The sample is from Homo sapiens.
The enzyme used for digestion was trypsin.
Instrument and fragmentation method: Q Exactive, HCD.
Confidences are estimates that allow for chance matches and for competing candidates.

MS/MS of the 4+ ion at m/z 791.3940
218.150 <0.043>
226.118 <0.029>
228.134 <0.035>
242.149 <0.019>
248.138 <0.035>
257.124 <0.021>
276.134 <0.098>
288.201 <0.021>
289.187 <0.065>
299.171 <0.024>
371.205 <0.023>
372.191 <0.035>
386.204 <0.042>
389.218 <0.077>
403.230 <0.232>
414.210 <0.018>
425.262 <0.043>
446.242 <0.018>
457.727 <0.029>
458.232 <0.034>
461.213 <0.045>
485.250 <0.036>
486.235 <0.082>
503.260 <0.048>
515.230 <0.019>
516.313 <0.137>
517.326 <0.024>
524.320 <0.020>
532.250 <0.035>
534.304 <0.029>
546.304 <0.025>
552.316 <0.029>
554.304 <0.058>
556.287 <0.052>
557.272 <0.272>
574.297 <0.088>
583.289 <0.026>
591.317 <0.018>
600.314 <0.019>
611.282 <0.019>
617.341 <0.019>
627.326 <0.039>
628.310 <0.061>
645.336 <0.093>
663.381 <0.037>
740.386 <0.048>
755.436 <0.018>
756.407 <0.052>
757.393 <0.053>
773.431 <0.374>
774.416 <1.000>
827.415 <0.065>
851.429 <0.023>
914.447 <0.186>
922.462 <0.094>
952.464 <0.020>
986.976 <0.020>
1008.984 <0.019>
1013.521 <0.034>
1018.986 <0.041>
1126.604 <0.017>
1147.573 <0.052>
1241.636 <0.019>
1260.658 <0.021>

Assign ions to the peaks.
288.201 → y2
425.262 → y3
554.304 → y4
740.386 → y5
827.415 → y6
414.210 → y6²⁺
914.447 → y7
457.727 → y7²⁺
1013.521 → y8
1126.604 → y9
1241.636 → y10
552.316 → b5
851.429 → b8
922.462 → b9
1147.573 → b11
574.297 → b11²⁺
1260.658 → b12
1018.986 → b18²⁺
534.304 → b5-H2O
952.464 → b17-H2O²⁺
524.320 → a5

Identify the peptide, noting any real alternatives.
LTLSHPSDAPQIQEM[Oxidation]KEDLVSSWEHIR
Reliability: 0.99

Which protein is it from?
Spectrin alpha chain, erythrocytic 1 (SPTA1, P02549), residues 330 to 356.

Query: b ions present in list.
b5, b8, b9, b11, b12 and b18.

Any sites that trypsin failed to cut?
The count is 1, after K16.

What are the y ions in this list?
y2, y3, y4, y5, y6, y7, y8, y9 and y10.